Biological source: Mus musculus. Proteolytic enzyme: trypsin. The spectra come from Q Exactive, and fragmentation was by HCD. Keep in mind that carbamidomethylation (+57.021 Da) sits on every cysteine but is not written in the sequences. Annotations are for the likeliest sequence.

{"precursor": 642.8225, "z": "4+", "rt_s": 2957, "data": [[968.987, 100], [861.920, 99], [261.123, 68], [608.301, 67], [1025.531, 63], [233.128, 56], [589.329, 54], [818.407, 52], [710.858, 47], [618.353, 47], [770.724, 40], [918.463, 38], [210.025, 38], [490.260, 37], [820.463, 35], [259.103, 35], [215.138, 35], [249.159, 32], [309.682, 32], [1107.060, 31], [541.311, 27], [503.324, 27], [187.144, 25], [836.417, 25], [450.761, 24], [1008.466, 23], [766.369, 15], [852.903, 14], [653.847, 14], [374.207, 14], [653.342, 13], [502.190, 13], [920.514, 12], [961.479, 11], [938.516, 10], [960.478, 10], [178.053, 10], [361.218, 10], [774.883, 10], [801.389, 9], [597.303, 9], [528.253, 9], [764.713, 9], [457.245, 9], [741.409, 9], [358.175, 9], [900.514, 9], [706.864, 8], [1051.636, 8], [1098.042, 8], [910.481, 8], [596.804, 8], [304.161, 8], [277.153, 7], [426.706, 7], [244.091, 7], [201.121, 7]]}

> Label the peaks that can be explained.
187.144 = internal IT-28, 201.121 = internal LS, 215.138 = internal IT, 233.128 = internal PY-28, 244.091 = internal QD, 249.159 = internal YI-28, 259.103 = b3, 261.123 = internal PY, 277.153 = internal YI, 309.682 = y5^2, 374.207 = internal PYI, 502.190 = b5-17, 503.324 = y4, 596.804 = y9^2, 597.303 = y9^2 M+1, 618.353 = y5, 653.342 = y10^2, 653.847 = y10^2 M+1, 710.858 = y11^2, 766.369 = y12-17^2, 770.724 = y19^3, 774.883 = y12^2, 818.407 = y13^2, 836.417 = y6, 852.903 = y14-18^2, 861.920 = y14^2, 918.463 = y15^2, 960.478 = y16-17^2, 968.987 = y16^2, 1025.531 = y17^2, 1098.042 = y18-18^2, 1107.060 = y18^2

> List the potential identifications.
SGNPYITLSSQDINNKW[Dioxidation]DTVRK (high)

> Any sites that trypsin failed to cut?
2, C-terminal to K16 and R21.

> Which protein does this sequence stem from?
Alpha-actinin-3 (Actn3, O88990), residues 601 to 622.